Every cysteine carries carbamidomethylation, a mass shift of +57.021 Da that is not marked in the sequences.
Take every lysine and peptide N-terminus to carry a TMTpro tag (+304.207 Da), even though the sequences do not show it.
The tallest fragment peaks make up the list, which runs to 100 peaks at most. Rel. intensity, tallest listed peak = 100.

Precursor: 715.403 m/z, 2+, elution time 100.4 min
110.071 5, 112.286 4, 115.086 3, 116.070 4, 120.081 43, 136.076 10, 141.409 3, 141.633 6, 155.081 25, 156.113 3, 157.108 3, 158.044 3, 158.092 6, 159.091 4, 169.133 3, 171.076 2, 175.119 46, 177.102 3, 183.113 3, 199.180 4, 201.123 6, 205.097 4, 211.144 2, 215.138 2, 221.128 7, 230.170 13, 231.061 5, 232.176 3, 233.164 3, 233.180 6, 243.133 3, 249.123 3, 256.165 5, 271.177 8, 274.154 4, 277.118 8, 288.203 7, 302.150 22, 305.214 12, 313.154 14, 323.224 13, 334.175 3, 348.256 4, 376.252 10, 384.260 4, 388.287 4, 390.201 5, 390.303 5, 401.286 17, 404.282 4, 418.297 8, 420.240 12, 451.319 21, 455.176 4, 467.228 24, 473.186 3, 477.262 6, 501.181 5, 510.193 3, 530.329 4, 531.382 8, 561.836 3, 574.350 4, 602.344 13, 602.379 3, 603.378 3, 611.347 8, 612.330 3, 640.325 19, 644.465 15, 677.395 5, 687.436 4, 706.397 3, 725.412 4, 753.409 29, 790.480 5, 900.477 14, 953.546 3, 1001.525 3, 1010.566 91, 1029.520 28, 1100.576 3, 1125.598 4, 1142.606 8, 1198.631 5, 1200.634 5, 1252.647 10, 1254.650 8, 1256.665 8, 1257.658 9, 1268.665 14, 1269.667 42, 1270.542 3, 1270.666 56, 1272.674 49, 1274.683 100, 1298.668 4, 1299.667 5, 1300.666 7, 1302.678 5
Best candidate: DGYLFQ(+0.98)LLR, 99%
PTMs: deamidation on Q6; Formula: C61[13C]7H105N13[15N]2O18; Calculated mass: 1428.7938 Da; Intensity explained: 37%; Observed mass: 1428.791 Da
Annotation: {"imm F": 120.081, "imm Y": 136.076, "y1-H2O": 157.108, "y1-NH3": 158.092, "y1": 175.119, "y2-NH3": 271.177, "y2": 288.203, "cleaved tag": 305.214, "GYL internal": 334.175, "y3-NH3": 384.260, "LFQ(+0.98) internal": 390.201, "y3": 401.286, "b1": 420.240, "b2": 477.262, "y4": 530.329, "a3": 612.330, "b3": 640.325, "y5": 677.395, "p-H2O^2+": 706.397, "a4": 725.412, "b4": 753.409, "y6": 790.480, "b5": 900.477, "y7": 953.546, "a6": 1001.525, "y8": 1010.566, "b6": 1029.520, "b7": 1142.606}

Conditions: The sample originates from Homo sapiens. Digestion of the proteins employed trypsin. Acquisition: HCD on Orbitrap Exploris 480.